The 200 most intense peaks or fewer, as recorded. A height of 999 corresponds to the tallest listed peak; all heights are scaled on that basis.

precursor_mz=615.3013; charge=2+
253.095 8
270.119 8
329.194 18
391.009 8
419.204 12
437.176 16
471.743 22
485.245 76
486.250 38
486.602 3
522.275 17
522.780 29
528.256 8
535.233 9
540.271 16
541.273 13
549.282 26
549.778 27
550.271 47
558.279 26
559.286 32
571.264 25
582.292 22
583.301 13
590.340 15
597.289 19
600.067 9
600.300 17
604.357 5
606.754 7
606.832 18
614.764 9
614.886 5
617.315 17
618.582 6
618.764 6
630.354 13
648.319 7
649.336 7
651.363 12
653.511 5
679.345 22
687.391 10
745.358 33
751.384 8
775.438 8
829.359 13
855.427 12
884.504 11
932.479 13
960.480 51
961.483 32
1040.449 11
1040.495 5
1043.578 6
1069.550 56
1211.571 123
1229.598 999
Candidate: ADAARPPPPSHN
Estimated confidence: 99%
Next best: none found
Calculated monoisotopic mass: 1228.5949 Da
Error: -5.6 ppm
Share of listed intensity explained: 68%
Bond coverage: 6 of 11
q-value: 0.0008
Source protein: Stalk-specific protein X (stpX, A0A0H3C927)
Position in protein: 81-92
Protein's organism: Caulobacter vibrioides
Termini: one end was not made by the enzyme
Stretches of unproven order: A1-D2, A3-R5, P8-S10
Peak identities: 270.119 y2 | 745.358 y7 | 522.275 y10++ | 485.245 b5 | 582.292 b6 | 679.345 b7 | 960.480 b10 | 549.282 b11++ | 253.095 y2-NH3 | 437.176 y4-NH3 | 571.264 y11-NH3++ | 855.427 b9-H2O | 471.743 b10-H2O++ | 540.271 b11-H2O++ | 1229.598 precursor | 486.250 b5 M+1 | 961.483 b10 M+1

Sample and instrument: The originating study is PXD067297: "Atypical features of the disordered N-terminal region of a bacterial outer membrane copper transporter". Species: Caulobacter vibrioides NA1000. Recorded for this sample: strain: NA1000; medium: PYE. Digestion was done with trypsin. Recorded on timsTOF Pro.